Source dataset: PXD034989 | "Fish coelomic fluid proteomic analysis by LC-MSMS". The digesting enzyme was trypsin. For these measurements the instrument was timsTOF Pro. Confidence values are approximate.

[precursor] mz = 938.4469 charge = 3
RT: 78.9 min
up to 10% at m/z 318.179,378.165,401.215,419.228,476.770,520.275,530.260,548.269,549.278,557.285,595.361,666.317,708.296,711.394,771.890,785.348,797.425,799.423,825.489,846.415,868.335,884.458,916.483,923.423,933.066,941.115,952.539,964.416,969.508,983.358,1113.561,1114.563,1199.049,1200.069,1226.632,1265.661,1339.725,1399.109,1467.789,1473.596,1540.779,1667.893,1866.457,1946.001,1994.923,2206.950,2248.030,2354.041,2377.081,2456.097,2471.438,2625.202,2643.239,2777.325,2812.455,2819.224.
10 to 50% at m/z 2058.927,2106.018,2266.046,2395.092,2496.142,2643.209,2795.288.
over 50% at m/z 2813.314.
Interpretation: AVFTEC(+57.02)C(+57.02)DYSLQLLQTSSDHVLAR [high, 99%]
Chemical formula: C120H189N33O41S2; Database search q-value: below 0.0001; Order not shown by the fragments: A1-V2, S10-L11, Q15-T16, S18-D19, H20-R24
Ion assignments: 318.179 b3, 378.165 internal FTE, 401.215 b4-18, 419.228 b4, 520.275 a5, 530.260 b5-18, 548.269 b5, 557.285 y10^2, 595.361 y5, 708.296 b6, 797.425 y7, 868.335 b7, 884.458 y8, 983.358 b8, 1113.561 y10, 1226.632 y11, 1339.725 y12, 1467.789 y13, 1667.893 y15, 1946.001 y17, 2106.018 y18, 2248.030 y19-18, 2266.046 y19, 2377.081 y20-18, 2395.092 y20, 2496.142 y21, 2625.202 y22-18, 2643.209 y22, 2813.314 parent